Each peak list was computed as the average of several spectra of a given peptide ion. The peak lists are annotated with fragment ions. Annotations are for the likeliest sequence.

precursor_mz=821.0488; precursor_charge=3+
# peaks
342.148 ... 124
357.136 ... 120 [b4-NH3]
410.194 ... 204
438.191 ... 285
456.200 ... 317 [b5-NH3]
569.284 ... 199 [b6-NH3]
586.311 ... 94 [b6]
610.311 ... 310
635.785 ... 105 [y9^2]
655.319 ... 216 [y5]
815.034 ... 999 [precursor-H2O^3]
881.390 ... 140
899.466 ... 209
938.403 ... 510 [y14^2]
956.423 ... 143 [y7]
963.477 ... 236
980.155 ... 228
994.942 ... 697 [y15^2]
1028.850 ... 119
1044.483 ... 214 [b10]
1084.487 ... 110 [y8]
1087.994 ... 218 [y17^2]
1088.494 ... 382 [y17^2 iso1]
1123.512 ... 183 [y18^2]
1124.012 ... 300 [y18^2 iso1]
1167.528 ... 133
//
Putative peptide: QSASVIDQSQFWQDWGQWHK, probable
PTMs: none; Calculated monoisotopic mass: 2460.1247 Da; Stretches of unproven order: Q1-S2, S4-V5, D7-Q10, D14-W15, G16-K20

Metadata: Source species: Zea mays. Acquired with CID fragmentation.